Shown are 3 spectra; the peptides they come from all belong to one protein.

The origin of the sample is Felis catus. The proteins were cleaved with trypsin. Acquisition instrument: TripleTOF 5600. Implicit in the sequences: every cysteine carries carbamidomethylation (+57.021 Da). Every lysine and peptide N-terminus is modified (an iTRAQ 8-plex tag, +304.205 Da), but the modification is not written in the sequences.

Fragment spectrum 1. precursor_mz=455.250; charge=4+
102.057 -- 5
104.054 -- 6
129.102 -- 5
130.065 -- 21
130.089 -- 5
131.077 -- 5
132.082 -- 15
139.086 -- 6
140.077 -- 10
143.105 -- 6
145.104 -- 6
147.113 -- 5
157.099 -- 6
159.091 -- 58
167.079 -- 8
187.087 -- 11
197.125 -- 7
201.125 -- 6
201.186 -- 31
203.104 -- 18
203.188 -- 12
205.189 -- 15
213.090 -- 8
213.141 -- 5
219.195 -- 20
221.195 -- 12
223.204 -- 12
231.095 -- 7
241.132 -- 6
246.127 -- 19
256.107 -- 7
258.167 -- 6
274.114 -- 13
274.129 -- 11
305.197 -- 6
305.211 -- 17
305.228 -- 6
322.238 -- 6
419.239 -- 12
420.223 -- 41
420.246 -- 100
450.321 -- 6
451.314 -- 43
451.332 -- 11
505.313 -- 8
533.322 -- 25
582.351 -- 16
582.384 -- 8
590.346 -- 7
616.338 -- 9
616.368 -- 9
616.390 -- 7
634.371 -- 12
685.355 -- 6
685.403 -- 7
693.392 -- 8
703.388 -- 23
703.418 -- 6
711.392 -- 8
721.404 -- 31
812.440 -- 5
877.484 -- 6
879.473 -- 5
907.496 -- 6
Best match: DLTSWVTEMK
Match confidence: 99%
Matched peaks:
102.057 -- 5 (unassigned)
104.054 -- 6 (imm(M))
129.102 -- 5 (unassigned)
130.065 -- 21 (unassigned)
130.089 -- 5 (unassigned)
131.077 -- 5 (unassigned)
132.082 -- 15 (unassigned)
139.086 -- 6 (unassigned)
140.077 -- 10 (unassigned)
143.105 -- 6 (unassigned)
145.104 -- 6 (unassigned)
147.113 -- 5 (unassigned)
157.099 -- 6 (unassigned)
159.091 -- 58 (imm(W))
167.079 -- 8 (unassigned)
187.087 -- 11 (unassigned)
197.125 -- 7 (unassigned)
201.125 -- 6 (unassigned)
201.186 -- 31 (unassigned)
203.104 -- 18 (internal-TE-28)
203.188 -- 12 (unassigned)
205.189 -- 15 (unassigned)
213.090 -- 8 (unassigned)
213.141 -- 5 (unassigned)
219.195 -- 20 (unassigned)
221.195 -- 12 (unassigned)
223.204 -- 12 (unassigned)
231.095 -- 7 (internal-TE)
241.132 -- 6 (unassigned)
246.127 -- 19 (unassigned)
256.107 -- 7 (unassigned)
258.167 -- 6 (unassigned)
274.114 -- 13 (unassigned)
274.129 -- 11 (unassigned)
305.197 -- 6 (unassigned)
305.211 -- 17 (tag ion)
305.228 -- 6 (unassigned)
322.238 -- 6 (unassigned)
419.239 -- 12 (unassigned)
420.223 -- 41 (unassigned)
420.246 -- 100 (b1)
450.321 -- 6 (unassigned)
451.314 -- 43 (y1)
451.332 -- 11 (unassigned)
505.313 -- 8 (unassigned)
533.322 -- 25 (b2)
582.351 -- 16 (y2)
582.384 -- 8 (unassigned)
590.346 -- 7 (unassigned)
616.338 -- 9 (unassigned)
616.368 -- 9 (b3-18)
616.390 -- 7 (unassigned)
634.371 -- 12 (b3)
685.355 -- 6 (unassigned)
685.403 -- 7 (unassigned)
693.392 -- 8 (y3-18)
703.388 -- 23 (b4-18)
703.418 -- 6 (unassigned)
711.392 -- 8 (y3)
721.404 -- 31 (b4)
812.440 -- 5 (y4)
877.484 -- 6 (unassigned)
879.473 -- 5 (unassigned)
907.496 -- 6 (b5)

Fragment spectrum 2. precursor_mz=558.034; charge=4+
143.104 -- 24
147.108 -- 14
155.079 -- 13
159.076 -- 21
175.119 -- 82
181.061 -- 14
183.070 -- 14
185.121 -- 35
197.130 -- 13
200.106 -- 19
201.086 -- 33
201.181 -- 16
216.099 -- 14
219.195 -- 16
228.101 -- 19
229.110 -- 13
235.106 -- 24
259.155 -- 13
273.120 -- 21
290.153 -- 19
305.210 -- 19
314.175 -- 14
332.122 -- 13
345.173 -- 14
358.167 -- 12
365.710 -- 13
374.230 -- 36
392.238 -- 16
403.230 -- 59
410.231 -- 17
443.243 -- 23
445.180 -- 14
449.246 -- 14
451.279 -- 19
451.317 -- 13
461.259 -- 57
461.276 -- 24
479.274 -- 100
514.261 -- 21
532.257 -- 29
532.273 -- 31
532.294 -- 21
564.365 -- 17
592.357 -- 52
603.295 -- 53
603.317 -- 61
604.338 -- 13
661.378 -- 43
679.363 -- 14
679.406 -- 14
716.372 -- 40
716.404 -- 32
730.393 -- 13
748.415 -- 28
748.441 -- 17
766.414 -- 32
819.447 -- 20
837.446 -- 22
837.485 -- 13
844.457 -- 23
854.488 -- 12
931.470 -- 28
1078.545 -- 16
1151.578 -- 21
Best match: SSLSSAQADFSQLAELDR
Match confidence: 99%
Matched peaks:
143.104 -- 24 (unassigned)
147.108 -- 14 (unassigned)
155.079 -- 13 (unassigned)
159.076 -- 21 (internal-SA)
175.119 -- 82 (y1)
181.061 -- 14 (unassigned)
183.070 -- 14 (unassigned)
185.121 -- 35 (unassigned)
197.130 -- 13 (unassigned)
200.106 -- 19 (unassigned)
201.086 -- 33 (internal-AE)
201.181 -- 16 (unassigned)
216.099 -- 14 (unassigned)
219.195 -- 16 (unassigned)
228.101 -- 19 (unassigned)
229.110 -- 13 (unassigned)
235.106 -- 24 (internal-FS)
259.155 -- 13 (unassigned)
273.120 -- 21 (y2-17)
290.153 -- 19 (unassigned)
305.210 -- 19 (tag ion)
314.175 -- 14 (unassigned)
332.122 -- 13 (unassigned)
345.173 -- 14 (unassigned)
358.167 -- 12 (internal-SAQA)
365.710 -- 13 (unassigned)
374.230 -- 36 (unassigned)
392.238 -- 16 (b1)
403.230 -- 59 (y3)
410.231 -- 17 (unassigned)
443.243 -- 23 (unassigned)
445.180 -- 14 (unassigned)
449.246 -- 14 (unassigned)
451.279 -- 19 (a2)
451.317 -- 13 (unassigned)
461.259 -- 57 (b2-18)
461.276 -- 24 (unassigned)
479.274 -- 100 (b2)
514.261 -- 21 (y4-18)
532.257 -- 29 (unassigned)
532.273 -- 31 (y4)
532.294 -- 21 (unassigned)
564.365 -- 17 (a3)
592.357 -- 52 (b3)
603.295 -- 53 (unassigned)
603.317 -- 61 (y5)
604.338 -- 13 (unassigned)
661.378 -- 43 (b4-18)
679.363 -- 14 (unassigned)
679.406 -- 14 (b4)
716.372 -- 40 (unassigned)
716.404 -- 32 (y6)
730.393 -- 13 (unassigned)
748.415 -- 28 (b5-18)
748.441 -- 17 (unassigned)
766.414 -- 32 (b5)
819.447 -- 20 (b6-18)
837.446 -- 22 (b6)
837.485 -- 13 (unassigned)
844.457 -- 23 (y7)
854.488 -- 12 (unassigned)
931.470 -- 28 (y8)
1078.545 -- 16 (y9)
1151.578 -- 21 (b9)

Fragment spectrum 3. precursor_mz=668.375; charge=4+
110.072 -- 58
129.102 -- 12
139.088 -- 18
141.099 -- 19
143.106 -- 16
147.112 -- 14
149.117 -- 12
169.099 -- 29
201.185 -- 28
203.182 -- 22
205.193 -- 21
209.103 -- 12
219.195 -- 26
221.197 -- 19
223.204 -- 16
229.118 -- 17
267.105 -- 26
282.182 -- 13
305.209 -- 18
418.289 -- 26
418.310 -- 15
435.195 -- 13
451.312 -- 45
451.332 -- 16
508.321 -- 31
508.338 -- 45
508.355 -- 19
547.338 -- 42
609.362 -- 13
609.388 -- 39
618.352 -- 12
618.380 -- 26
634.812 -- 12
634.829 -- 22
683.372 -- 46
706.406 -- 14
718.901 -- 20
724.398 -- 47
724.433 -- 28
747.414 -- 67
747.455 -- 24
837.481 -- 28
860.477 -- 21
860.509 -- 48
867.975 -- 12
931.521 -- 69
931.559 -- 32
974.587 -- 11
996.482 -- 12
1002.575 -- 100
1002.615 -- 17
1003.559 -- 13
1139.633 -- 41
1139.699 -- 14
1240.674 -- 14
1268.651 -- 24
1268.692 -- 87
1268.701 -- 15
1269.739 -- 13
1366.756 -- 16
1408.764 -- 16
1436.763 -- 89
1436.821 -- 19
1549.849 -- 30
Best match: LEAELAAHEPAIQGVLDTGK
Match confidence: 99%
Matched peaks:
110.072 -- 58 (imm(H))
129.102 -- 12 (unassigned)
139.088 -- 18 (unassigned)
141.099 -- 19 (unassigned)
143.106 -- 16 (unassigned)
147.112 -- 14 (unassigned)
149.117 -- 12 (unassigned)
169.099 -- 29 (unassigned)
201.185 -- 28 (unassigned)
203.182 -- 22 (unassigned)
205.193 -- 21 (unassigned)
209.103 -- 12 (internal-AH)
219.195 -- 26 (unassigned)
221.197 -- 19 (unassigned)
223.204 -- 16 (unassigned)
229.118 -- 17 (internal-LD)
267.105 -- 26 (unassigned)
282.182 -- 13 (internal-PAI)
305.209 -- 18 (unassigned)
418.289 -- 26 (b1)
418.310 -- 15 (unassigned)
435.195 -- 13 (internal-AHEP)
451.312 -- 45 (y1)
451.332 -- 16 (unassigned)
508.321 -- 31 (unassigned)
508.338 -- 45 (y2)
508.355 -- 19 (unassigned)
547.338 -- 42 (b2)
609.362 -- 13 (y9-17^2+)
609.388 -- 39 (y3)
618.352 -- 12 (unassigned)
618.380 -- 26 (b3)
634.812 -- 12 (unassigned)
634.829 -- 22 (unassigned)
683.372 -- 46 (b10^2+)
706.406 -- 14 (y4-18)
718.901 -- 20 (b11^2+)
724.398 -- 47 (unassigned)
724.433 -- 28 (unassigned)
747.414 -- 67 (b4)
747.455 -- 24 (unassigned)
837.481 -- 28 (unassigned)
860.477 -- 21 (unassigned)
860.509 -- 48 (b5)
867.975 -- 12 (b14^2+)
931.521 -- 69 (unassigned)
931.559 -- 32 (unassigned)
974.587 -- 11 (unassigned)
996.482 -- 12 (unassigned)
1002.575 -- 100 (b7)
1002.615 -- 17 (unassigned)
1003.559 -- 13 (unassigned)
1139.633 -- 41 (b8)
1139.699 -- 14 (unassigned)
1240.674 -- 14 (a9)
1268.651 -- 24 (unassigned)
1268.692 -- 87 (b9)
1268.701 -- 15 (unassigned)
1269.739 -- 13 (unassigned)
1366.756 -- 16 (unassigned)
1408.764 -- 16 (a11)
1436.763 -- 89 (b11)
1436.821 -- 19 (unassigned)
1549.849 -- 30 (b12)

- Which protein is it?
  Spectrin alpha, non-erythrocytic 1 (SPTAN1, A0ABI8AFI9).